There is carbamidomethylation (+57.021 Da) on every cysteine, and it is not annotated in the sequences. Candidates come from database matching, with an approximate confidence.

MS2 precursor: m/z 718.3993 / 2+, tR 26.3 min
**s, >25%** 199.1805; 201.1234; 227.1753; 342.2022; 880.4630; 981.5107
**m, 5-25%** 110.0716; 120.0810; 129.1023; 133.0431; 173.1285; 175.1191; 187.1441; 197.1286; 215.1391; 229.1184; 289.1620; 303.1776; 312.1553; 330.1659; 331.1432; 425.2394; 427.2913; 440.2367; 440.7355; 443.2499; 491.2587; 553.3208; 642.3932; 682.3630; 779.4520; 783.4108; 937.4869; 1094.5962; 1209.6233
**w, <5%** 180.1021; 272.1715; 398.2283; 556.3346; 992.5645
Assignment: ILDITPTELHQR, 99%
PTMs: none; Chemical formula: C63H106N18O20; Calculated mass: 1434.7831 Da; Matched intensity: 83%; Backbone bonds with an ion: 10 of 11; Protein match: Fructose-1,6-bisphosphatase class 1 (fbp, B6EPV3); Residues: 302-313; Precursor neutral mass: 1434.784 Da; Stretches of unproven order: none
Fragment ions:
ion	m/z
imm H	110.07
y1	175.12
internal-IT-CO	187.14
internal-IT-H2O	197.13
a2	199.18
internal-LD-CO	201.12
internal-IT	215.14
b2	227.18
internal-LD	229.12
y2	303.18
internal-DIT-H2O	312.16
internal-DIT	330.17
b3	342.20
y3	440.24
y7(2+)	440.74
internal-LDIT	443.25
y8(2+)	491.26
y4	553.32
b5	556.33
y5	682.36
y6	783.41
y7	880.46
y8	981.51
y9	1094.60
y10	1209.62

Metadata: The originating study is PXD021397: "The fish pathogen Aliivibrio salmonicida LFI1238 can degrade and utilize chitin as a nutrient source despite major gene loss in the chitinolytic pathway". The sample derives from Aliivibrio salmonicida LFI1238. Conditions of this sample: strain: LFI1238; medium: minimal medium with 1% beta-chitin as sole carbon source; time: mid-exponential phase. Digestion protease: trypsin. Acquired on Q Exactive with HCD.